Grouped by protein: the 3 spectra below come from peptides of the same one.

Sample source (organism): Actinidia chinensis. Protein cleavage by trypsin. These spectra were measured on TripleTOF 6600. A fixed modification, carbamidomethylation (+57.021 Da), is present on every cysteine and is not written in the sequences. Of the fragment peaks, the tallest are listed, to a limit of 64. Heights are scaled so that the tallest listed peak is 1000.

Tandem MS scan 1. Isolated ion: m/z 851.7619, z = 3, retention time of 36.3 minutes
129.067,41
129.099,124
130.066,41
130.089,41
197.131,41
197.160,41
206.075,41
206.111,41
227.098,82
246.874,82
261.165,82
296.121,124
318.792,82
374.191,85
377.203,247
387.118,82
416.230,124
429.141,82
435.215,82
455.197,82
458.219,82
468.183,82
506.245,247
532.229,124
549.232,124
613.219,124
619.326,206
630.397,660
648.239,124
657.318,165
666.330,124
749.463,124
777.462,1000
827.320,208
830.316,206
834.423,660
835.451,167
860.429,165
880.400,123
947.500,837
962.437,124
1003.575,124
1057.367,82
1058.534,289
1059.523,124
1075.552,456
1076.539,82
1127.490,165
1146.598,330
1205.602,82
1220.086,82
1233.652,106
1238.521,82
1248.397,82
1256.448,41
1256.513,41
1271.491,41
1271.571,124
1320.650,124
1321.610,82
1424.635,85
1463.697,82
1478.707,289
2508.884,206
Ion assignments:
377.203: y3 +TEK
506.245: y4 +E
619.326: y5 +I
374.191: y6^2+ +Q
834.423: y7 +S
947.500: y8 +L
1075.552: y9 +Q
1146.598: y10 +A
1233.652: y11 +S
1463.697: y13 +DD
962.437: y17^2+
630.397: b5
777.462: b6 +F
1003.575: b8 +PE
1205.602: b10 +SD
1320.650: b11 +D
1478.707: b13 +SA
860.429: b15^2+ +QL
130.066: y2-17^2+
1058.534: y9-17
666.330: y12-17^2+
880.400: y16-17^2+
458.219: SQIE internal
Candidate: KQFLLFPESDDSAQLSQIETEK
Probability: 0.99

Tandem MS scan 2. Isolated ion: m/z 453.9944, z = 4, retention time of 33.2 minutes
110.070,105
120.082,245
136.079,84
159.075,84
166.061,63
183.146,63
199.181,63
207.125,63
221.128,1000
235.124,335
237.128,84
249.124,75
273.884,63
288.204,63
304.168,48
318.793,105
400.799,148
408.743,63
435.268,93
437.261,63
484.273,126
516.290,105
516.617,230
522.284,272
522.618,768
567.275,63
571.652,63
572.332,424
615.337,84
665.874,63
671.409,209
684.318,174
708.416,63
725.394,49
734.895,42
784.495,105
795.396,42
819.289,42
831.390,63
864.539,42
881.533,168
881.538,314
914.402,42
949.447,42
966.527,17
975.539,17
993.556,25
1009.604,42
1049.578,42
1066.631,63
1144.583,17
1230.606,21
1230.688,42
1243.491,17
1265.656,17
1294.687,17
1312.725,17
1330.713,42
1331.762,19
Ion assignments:
288.204: y2 +LR
435.268: y3 +F
572.332: y4 +H
671.409: y5 +V
784.495: y6 +L
881.538: y7 +P
1009.604: y8 +Q
1066.631: y9 +G
615.337: y10^2+ +Y
1330.713: y11 +T
665.874: y11^2+
522.284: y13^3+ +PH
249.124: b2 +TF
1049.578: y9-17
1312.725: y11-18
725.394: y12-18^2+
914.402: b8-18
221.128: a2
110.070: immonium H
120.082: immonium F
136.079: immonium Y
Candidate: TFPHTYGQPLVHFLR
Probability: 0.99

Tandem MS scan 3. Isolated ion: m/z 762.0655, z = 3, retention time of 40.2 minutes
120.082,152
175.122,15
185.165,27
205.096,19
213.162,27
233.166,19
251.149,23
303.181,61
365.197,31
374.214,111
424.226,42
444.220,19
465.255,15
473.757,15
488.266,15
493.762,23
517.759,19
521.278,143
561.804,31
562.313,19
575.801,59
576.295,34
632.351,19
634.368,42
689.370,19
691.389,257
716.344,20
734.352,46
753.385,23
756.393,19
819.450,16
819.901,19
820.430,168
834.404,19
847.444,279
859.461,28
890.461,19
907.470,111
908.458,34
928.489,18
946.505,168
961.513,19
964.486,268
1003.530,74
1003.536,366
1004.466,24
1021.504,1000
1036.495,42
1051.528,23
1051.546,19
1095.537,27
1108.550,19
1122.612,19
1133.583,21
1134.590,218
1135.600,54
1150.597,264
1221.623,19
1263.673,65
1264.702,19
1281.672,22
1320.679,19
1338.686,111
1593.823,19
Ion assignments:
175.122: y1 +R
303.181: y2 +Q
374.214: y3 +A
521.278: y4 +F
634.368: y5 +L
691.389: y6 +G
820.430: y7 +E
907.470: y8 +S
964.486: y9 +G
1021.504: y10 +G
1134.590: y11 +L
1281.672: y12 +F
1338.686: y13 +G
251.149: b2 +IH
365.197: b3 +N
576.295: b5 +PN
734.352: b7 +SA
847.444: b8 +L
424.226: b8^2+
946.505: b9 +V
473.757: b9^2+
1003.530: b10 +G
1150.597: b11 +F
575.801: b11^2+
1263.673: b12 +L
632.351: b12^2+
689.370: b14^2+ +GG
1593.823: b16 +SE
1004.466: y10-17
1320.679: y13-18
716.344: b7-18
928.489: b9-18
465.255: b9-17^2+
493.762: b10-17^2+
1133.583: b11-17
819.450: a8
1122.612: a11
756.393: precursor-17^3+
185.165: LV-28 internal
205.096: GF internal
213.162: LV internal
120.082: immonium F
1135.600: y11 isotope
Candidate: IHNPNSALVGFLGGSEGLFAQR
Probability: 0.99

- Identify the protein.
  Pyrophosphate--fructose 6-phosphate 1-phosphotransferase subunit alpha (PFP-ALPHA, A0A2R6R3S0).

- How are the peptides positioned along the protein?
  TFPHTYGQPLVHFLR (56-70), IHNPNSALVGFLGGSEGLFAQR (114-135), KQFLLFPESDDSAQLSQIETEK (376-397).

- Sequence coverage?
  Coverage by residue: 59 of 617 (10%).